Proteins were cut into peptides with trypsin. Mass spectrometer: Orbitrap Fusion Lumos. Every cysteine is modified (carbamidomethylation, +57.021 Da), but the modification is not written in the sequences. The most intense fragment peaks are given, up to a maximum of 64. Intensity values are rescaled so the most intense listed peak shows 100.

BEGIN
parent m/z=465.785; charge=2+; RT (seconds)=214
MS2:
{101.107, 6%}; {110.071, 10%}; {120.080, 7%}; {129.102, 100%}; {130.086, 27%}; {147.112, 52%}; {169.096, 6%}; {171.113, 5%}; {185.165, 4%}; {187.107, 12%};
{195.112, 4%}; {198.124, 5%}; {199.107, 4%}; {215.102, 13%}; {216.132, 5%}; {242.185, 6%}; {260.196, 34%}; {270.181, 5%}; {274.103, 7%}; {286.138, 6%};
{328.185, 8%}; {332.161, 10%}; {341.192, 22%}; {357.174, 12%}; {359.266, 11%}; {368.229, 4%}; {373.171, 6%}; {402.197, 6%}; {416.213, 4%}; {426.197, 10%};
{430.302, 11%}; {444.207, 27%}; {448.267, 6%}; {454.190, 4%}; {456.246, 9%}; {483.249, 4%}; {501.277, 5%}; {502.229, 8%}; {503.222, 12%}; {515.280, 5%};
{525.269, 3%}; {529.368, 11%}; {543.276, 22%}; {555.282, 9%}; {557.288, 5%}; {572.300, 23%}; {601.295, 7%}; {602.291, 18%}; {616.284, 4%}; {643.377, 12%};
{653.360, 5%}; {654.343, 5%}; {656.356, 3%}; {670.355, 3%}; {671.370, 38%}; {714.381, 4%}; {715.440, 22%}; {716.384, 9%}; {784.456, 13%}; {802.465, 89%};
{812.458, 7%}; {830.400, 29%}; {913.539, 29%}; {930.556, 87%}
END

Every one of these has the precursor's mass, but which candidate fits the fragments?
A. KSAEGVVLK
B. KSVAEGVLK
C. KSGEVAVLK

C (KSGEVAVLK).

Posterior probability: 99%
Fragment annotation:
y1-H2O+: 129.102
y8+: 802.465
p+: 930.556
y1+: 147.112
b7+: 671.370
y2+: 260.196
y1-NH3+: 130.086
b6+: 572.300
y7+: 715.440
b8+: 784.456
int. GEVA: 357.174
a7+: 643.377
y3+: 359.266
y4+: 430.302
y5+: 529.368
b6-NH3+: 555.282
int. SGE: 274.103
int. SGEV: 373.171
a1+: 101.107
b4+: 402.197
y2-H2O+: 242.185
int. GEV: 286.138
b7-NH3+: 654.343
int. VA: 171.113
int. VAV: 270.181
b2-H2O+: 198.124
b7-H2O+: 653.360
b2+: 216.132
b2-NH3+: 199.107